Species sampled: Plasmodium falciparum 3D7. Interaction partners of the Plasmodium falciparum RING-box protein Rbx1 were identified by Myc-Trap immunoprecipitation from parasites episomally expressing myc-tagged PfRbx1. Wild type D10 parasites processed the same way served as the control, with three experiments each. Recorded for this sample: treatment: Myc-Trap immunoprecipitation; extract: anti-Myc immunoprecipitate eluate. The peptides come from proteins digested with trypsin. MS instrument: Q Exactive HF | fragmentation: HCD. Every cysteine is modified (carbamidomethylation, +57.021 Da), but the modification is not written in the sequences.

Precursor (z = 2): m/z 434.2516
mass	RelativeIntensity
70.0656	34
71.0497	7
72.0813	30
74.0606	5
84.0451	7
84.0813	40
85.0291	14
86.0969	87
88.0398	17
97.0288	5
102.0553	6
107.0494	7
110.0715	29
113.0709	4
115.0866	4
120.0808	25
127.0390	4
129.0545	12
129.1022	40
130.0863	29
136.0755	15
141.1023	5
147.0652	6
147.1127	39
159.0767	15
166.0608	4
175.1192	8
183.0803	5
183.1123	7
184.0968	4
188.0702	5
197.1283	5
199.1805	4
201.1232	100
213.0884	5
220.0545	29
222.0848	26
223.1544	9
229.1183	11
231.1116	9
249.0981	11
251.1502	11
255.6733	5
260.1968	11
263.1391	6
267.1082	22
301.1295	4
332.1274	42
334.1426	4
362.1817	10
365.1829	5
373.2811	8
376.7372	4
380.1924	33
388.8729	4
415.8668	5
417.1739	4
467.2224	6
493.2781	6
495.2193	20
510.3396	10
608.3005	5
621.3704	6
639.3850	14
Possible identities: {"DLEHILK": "99%"}
Molecular formula: C39H66N10O12; Calculated monoisotopic mass: 866.4862 Da; Explained intensity: 61%; Cleavages seen: 6 of 6; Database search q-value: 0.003; Protein: Translocation protein SEC63, putative (PF3D7_1318800, Q8IEC8); Location: 341-347; Species: Plasmodium falciparum; Neutral mass: 866.489 Da; Order not shown by the fragments: none
Peak identities: 84.0451 imm. E-H2O, 84.0813 imm. K-NH3, 86.0969 imm. L/I, 88.0398 a1+, 102.0553 imm. E, 110.0715 imm. H, 129.1022 y1-H2O+, 130.0863 y1-NH3+, 147.1127 y1+, 201.1232 a2+, 223.1544 internal-HI-CO, 229.1183 b2+, 249.0981 internal-EH-H2O, 251.1502 internal-HI, 255.6733 y4++, 260.1968 y2+, 267.1082 internal-EH, 362.1817 internal-LEH-H2O, 373.2811 y3+, 376.7372 y6++, 380.1924 internal-LEH, 467.2224 a4+, 493.2781 internal-LEHI, 495.2193 b4+, 510.3396 y4+, 608.3005 b5+, 621.3704 y5-H2O+, 639.3850 y5+